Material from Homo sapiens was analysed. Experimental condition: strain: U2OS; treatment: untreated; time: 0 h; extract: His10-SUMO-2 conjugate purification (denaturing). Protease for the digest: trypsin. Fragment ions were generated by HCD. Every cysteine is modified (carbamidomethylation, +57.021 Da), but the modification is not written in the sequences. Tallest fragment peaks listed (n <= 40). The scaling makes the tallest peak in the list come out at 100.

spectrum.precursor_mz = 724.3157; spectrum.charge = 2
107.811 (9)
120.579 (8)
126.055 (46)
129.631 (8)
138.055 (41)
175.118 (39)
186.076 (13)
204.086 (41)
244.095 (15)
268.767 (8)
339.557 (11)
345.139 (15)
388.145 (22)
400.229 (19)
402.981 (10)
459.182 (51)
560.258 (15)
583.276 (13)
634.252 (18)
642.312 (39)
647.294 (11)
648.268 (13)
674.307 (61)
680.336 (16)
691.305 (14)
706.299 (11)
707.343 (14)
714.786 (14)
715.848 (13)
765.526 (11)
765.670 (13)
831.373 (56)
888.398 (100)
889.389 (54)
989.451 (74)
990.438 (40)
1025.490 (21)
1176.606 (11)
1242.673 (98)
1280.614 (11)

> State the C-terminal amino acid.
Arginine, symbol R.

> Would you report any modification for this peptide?
Yes, namely carbamylation on the N-terminus.

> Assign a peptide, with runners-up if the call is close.
[+43.0058]-TENATGPSSCPQR (prob. 99%)

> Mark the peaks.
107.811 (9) [unknown]
120.579 (8) [unknown]
126.055 (46) [unknown]
129.631 (8) [unknown]
138.055 (41) [unknown]
175.118 (39) [y1]
186.076 (13) [unknown]
204.086 (41) [unknown]
244.095 (15) [unknown]
268.767 (8) [unknown]
339.557 (11) [unknown]
345.139 (15) [unknown]
388.145 (22) [b3]
400.229 (19) [y3]
402.981 (10) [unknown]
459.182 (51) [b4]
560.258 (15) [y4]
583.276 (13) [unknown]
634.252 (18) [unknown]
642.312 (39) [unknown]
647.294 (11) [y5]
648.268 (13) [unknown]
674.307 (61) [unknown]
680.336 (16) [unknown]
691.305 (14) [unknown]
706.299 (11) [unknown]
707.343 (14) [unknown]
714.786 (14) [unknown]
715.848 (13) [unknown]
765.526 (11) [unknown]
765.670 (13) [unknown]
831.373 (56) [y7]
888.398 (100) [y8]
889.389 (54) [unknown]
989.451 (74) [y9]
990.438 (40) [unknown]
1025.490 (21) [unknown]
1176.606 (11) [unknown]
1242.673 (98) [unknown]
1280.614 (11) [unknown]

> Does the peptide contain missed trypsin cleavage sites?
No.

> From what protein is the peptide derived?
PHD finger protein 12 (PHF12, Q96QT6), residues 604 to 616.

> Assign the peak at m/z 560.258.
The peak at m/z 560.258 is y4: the last 4 residues (CPQR), charge 1+.